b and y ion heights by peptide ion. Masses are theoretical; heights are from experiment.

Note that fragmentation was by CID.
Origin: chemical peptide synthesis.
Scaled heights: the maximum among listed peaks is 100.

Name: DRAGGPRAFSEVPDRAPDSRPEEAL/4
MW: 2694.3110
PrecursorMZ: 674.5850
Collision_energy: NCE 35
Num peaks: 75
203.139 1 y(2)
229.111 1 b(5)^2+
237.461 1 b(7)^3+
261.140 1 b(8)^3+
272.135 2 b(2)
310.163 1 b(9)^3+
332.182 1 y(3)
339.174 1 b(10)^3+
343.172 1 b(3)
391.207 1 b(8)^2+
400.194 1 b(4)
401.209 1 y(7)^2+
414.214 1 y(11)^3+
415.211 1 b(12)^3+
447.562 1 b(13)^3+
452.557 1 y(12)^3+
457.215 3 b(5)
461.224 1 y(4)
464.741 1 b(9)^2+
507.249 3 y(9)^2+
508.257 3 b(10)^2+
517.930 1 y(14)^3+
542.767 2 y(10)^2+
554.268 1 b(6)
558.277 4 y(5)
561.617 4 b(16)^3+
572.778 27 b(11)^2+
589.955 1 y(16)^3+
620.818 29 y(11)^2+
622.313 23 b(12)^2+
661.321 5 b(19)^3+
678.331 1 y(12)^2+
710.369 1 b(7)
713.354 9 b(20)^3+
714.378 3 y(6)
714.691 3 y(19)^3+
726.857 18 y(13)^2+
728.352 68 b(14)^2+
745.705 2 b(21)^3+
776.392 51 y(14)^2+
781.406 1 b(8)
788.719 3 b(22)^3+
801.410 100 y(7)
806.403 1 b(15)^2+
808.735 21 y(23)^3+
831.734 1 b(23)^3+
840.913 10 y(15)^2+
841.922 6 b(16)^2+
855.413 2 b(24)^3+
860.769 1 y(24)^3+
884.429 11 y(16)^2+
890.448 2 b(17)^2+
916.437 2 y(8)
928.475 1 b(9)
947.961 1 b(18)^2+
957.963 7 y(17)^2+
991.477 1 b(19)^2+
993.482 10 y(18)^2+
1013.490 9 y(9)
1015.507 2 b(10)
1069.528 1 b(20)^2+
1071.532 1 y(19)^2+
1084.527 7 y(10)
1144.549 1 b(11)
1148.569 1 y(21)^2+
1182.576 1 b(22)^2+
1212.599 1 y(23)^2+
1240.628 1 y(11)
1243.618 1 b(12)
1247.097 1 b(23)^2+
1282.615 1 b(24)^2+
1290.649 1 y(24)^2+
1340.671 1 b(13)
1355.655 1 y(12)
1455.698 1 b(14)

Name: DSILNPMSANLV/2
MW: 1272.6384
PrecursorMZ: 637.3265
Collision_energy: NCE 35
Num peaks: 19
203.066 1 b(2)
231.170 4 y(2)
316.150 14 b(3)
345.213 2 y(3)
416.250 4 y(4)
429.234 21 b(4)
503.282 60 y(5)
543.277 97 b(5)
640.330 1 b(6)
731.376 100 y(7)
771.371 78 b(7)
845.419 29 y(8)
858.403 6 b(8)
929.440 6 b(9)
958.503 4 y(9)
1043.483 14 b(10)
1071.587 1 y(10)
1156.567 12 b(11)
1158.619 1 y(11)

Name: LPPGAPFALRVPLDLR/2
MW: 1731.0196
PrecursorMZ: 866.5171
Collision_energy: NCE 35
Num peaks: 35
288.203 36 y(2)
365.218 1 b(4)
403.230 1 y(3)
436.255 1 b(5)
491.314 1 y(8)^2+
516.314 1 y(4)
533.308 1 b(6)
560.337 1 b(11)^2+
600.367 1 y(10)^2+
608.864 1 b(12)^2+
613.367 3 y(5)
648.893 2 y(11)^2+
665.406 1 b(13)^2+
680.377 1 b(7)
684.411 2 y(12)^2+
712.435 4 y(6)
712.922 4 y(13)^2+
722.919 5 b(14)^2+
751.414 2 b(8)
761.449 12 y(14)^2+
779.461 3 b(15)^2+
809.975 8 y(15)^2+
981.620 1 y(8)
1020.599 2 b(10)
1052.657 1 y(9)
1119.667 2 b(11)
1199.726 1 y(10)
1216.720 1 b(12)
1296.779 2 y(11)
1329.804 1 b(13)
1367.816 1 y(12)
1424.837 1 y(13)
1444.831 100 b(14)
1521.890 2 y(14)
1557.915 3 b(15)

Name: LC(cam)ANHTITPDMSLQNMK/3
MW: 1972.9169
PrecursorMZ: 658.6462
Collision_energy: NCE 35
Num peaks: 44
196.602 1 y(3)^2+
274.122 3 b(2)
278.153 1 y(2)
298.634 1 b(5)^2+
317.173 1 y(5)^2+
345.159 1 b(3)
349.158 1 b(6)^2+
360.689 1 y(6)^2+
392.196 6 y(3)
405.700 3 b(7)^2+
426.209 2 y(7)^2+
456.224 6 b(8)^2+
459.202 1 b(4)
483.723 1 y(8)^2+
504.750 2 b(9)^2+
520.255 8 y(4)
532.249 100 y(9)^2+
562.264 10 b(10)^2+
582.773 20 y(10)^2+
596.261 2 b(5)
627.784 8 b(11)^2+
633.339 9 y(5)
639.315 1 y(11)^2+
671.300 3 b(12)^2+
689.839 1 y(12)^2+
697.309 3 b(6)
720.371 19 y(6)
727.842 4 b(13)^2+
758.368 1 y(13)^2+
810.393 13 b(7)
815.390 2 y(14)^2+
848.893 3 b(15)^2+
851.411 29 y(7)
911.440 42 b(8)
914.413 2 b(16)^2+
930.924 4 y(16)^2+
966.438 5 y(8)
1063.491 23 y(9)
1123.520 2 b(10)
1164.539 4 y(10)
1254.561 1 b(11)
1277.623 1 y(11)
1341.593 1 b(12)
1454.677 1 b(13)

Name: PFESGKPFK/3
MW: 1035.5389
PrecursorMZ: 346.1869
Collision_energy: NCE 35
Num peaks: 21
147.113 10 y(1)
147.594 10 y(2)^2+
245.128 30 b(2)
260.168 1 y(4)^2+
288.679 2 y(5)^2+
294.181 7 y(2)
323.663 10 b(6)^2+
332.195 32 y(6)^2+
372.190 3 b(7)^2+
374.171 17 b(3)
391.234 76 y(3)
396.716 9 y(7)^2+
445.724 15 b(8)^2+
470.250 100 y(8)^2+
518.225 8 b(5)
519.329 4 y(4)
576.350 3 y(5)
646.320 7 b(6)
663.382 17 y(6)
743.372 1 b(7)
792.425 1 y(7)

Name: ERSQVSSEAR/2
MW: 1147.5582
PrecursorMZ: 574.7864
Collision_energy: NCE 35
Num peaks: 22
175.119 5 y(1)
246.156 47 y(2)
275.135 4 y(5)^2+
286.151 10 b(2)
344.175 4 b(6)^2+
373.183 9 b(3)
375.199 1 y(3)
387.691 3 b(7)^2+
432.215 4 y(8)^2+
452.212 7 b(8)^2+
462.231 18 y(4)
501.242 4 b(4)
510.265 100 y(9)^2+
549.263 21 y(5)
600.310 16 b(5)
648.331 4 y(6)
687.342 5 b(6)
774.374 28 b(7)
776.390 26 y(7)
863.422 8 y(8)
903.417 72 b(8)
1019.523 12 y(9)

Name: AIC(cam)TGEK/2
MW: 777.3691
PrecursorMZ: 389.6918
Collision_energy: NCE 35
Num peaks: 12
147.113 100 y(1)
185.128 9 b(2)
276.155 46 y(2)
333.177 8 y(3)
345.159 13 b(3)
354.173 28 y(6)^2+
434.225 1 y(4)
446.207 5 b(4)
503.228 6 b(5)
594.255 36 y(5)
632.271 12 b(6)
707.339 1 y(6)

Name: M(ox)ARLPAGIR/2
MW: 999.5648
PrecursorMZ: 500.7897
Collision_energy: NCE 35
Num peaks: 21
175.119 69 y(1)
208.634 2 y(4)^2+
219.080 10 b(2)
257.161 9 y(5)^2+
288.203 15 y(2)
293.163 3 b(5)^2+
345.224 11 y(3)
357.192 18 b(7)^2+
375.181 23 b(3)
413.734 15 b(8)^2+
416.262 19 y(4)
427.272 27 y(8)^2+
488.265 18 b(4)
513.314 96 y(5)
585.318 4 b(5)
626.398 86 y(6)
656.355 20 b(6)
713.376 44 b(7)
782.500 11 y(7)
826.460 100 b(8)
853.537 7 y(8)

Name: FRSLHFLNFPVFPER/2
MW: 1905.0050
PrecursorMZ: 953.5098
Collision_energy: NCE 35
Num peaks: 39
304.162 9 y(2)
304.177 9 b(2)
391.209 18 b(3)
401.214 39 y(3)
446.240 3 y(7)^2+
451.256 16 b(7)^2+
503.261 20 y(8)^2+
504.293 9 b(4)
508.277 15 b(8)^2+
548.283 39 y(4)
559.803 6 y(9)^2+
581.811 27 b(9)^2+
630.338 13 b(10)^2+
633.338 11 y(10)^2+
641.352 28 b(5)
647.351 6 y(5)
679.872 27 b(11)^2+
701.867 15 y(11)^2+
744.404 100 y(6)
753.406 26 b(12)^2+
758.409 12 y(12)^2+
788.420 42 b(6)
866.454 33 b(14)^2+
891.472 72 y(7)
901.504 43 b(7)
1005.515 47 y(8)
1015.547 38 b(8)
1118.599 76 y(9)
1162.616 34 b(9)
1259.668 8 b(10)
1265.668 68 y(10)
1358.737 32 b(11)
1402.727 40 y(11)
1505.805 61 b(12)
1515.811 9 y(12)
1602.843 39 y(13)
1602.858 39 b(13)
1731.901 72 b(14)
1758.944 12 y(14)

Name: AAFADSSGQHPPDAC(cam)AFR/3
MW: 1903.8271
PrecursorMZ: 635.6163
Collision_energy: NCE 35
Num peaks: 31
277.131 1 y(4)^2+
290.150 10 b(3)
322.187 1 y(2)
361.187 8 b(4)
370.163 1 y(6)^2+
393.224 1 y(3)
467.216 7 y(8)^2+
476.214 7 b(5)
535.745 6 y(9)^2+
553.255 1 y(4)
563.246 6 b(6)
599.775 5 y(10)^2+
624.292 4 y(5)
628.285 20 y(11)^2+
650.278 36 b(7)
671.802 19 y(12)^2+
707.299 2 b(8)
715.318 38 y(13)^2+
739.319 1 y(6)
756.812 1 b(15)^2+
772.831 100 y(14)^2+
792.331 1 b(16)^2+
808.350 80 y(15)^2+
835.358 2 b(9)
836.372 2 y(7)
865.865 1 b(17)^2+
881.884 59 y(16)^2+
917.402 2 y(17)^2+
933.425 2 y(8)
972.417 2 b(10)
1070.484 1 y(9)

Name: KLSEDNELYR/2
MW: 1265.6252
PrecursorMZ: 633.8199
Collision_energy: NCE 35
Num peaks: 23
242.186 6 b(2)
287.148 1 b(5)^2+
329.218 2 b(3)
338.182 5 y(2)
405.193 1 y(6)^2+
408.690 1 b(7)^2+
451.266 12 y(3)
458.261 2 b(4)
465.232 1 b(8)^2+
513.230 1 y(8)^2+
546.764 1 b(9)^2+
569.772 3 y(9)^2+
573.288 17 b(5)
580.309 4 y(4)
687.331 1 b(6)
694.352 38 y(5)
809.379 22 y(6)
816.373 5 b(7)
929.457 5 b(8)
938.421 15 y(7)
1025.453 100 y(8)
1092.521 6 b(9)
1138.537 49 y(9)

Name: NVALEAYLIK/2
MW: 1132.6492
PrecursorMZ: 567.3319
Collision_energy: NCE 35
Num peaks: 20
214.119 22 b(2)
260.197 2 y(2)
285.156 15 b(3)
368.716 1 y(6)^2+
373.281 4 y(3)
398.240 9 b(4)
425.258 1 y(7)^2+
460.776 1 y(8)^2+
510.310 3 y(9)^2+
527.282 4 b(5)
536.344 8 y(4)
598.320 4 b(6)
607.381 8 y(5)
736.424 23 y(6)
761.383 2 b(7)
849.508 28 y(7)
874.467 4 b(8)
920.545 100 y(8)
987.551 9 b(9)
1019.614 1 y(9)

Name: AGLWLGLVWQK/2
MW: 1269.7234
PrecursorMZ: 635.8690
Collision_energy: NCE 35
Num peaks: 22
242.150 4 b(3)
275.171 3 y(2)
337.205 1 y(5)^2+
422.258 1 y(7)^2+
428.229 20 b(4)
461.251 47 y(3)
515.298 9 y(8)^2+
541.313 57 b(5)
560.319 35 y(4)
571.840 11 y(9)^2+
598.335 9 b(6)
600.350 2 y(10)^2+
673.403 11 y(5)
711.419 26 b(7)
730.425 100 y(6)
810.487 37 b(8)
843.509 39 y(7)
996.567 11 b(9)
1029.588 15 y(8)
1124.625 19 b(10)
1142.672 1 y(9)
1199.693 1 y(10)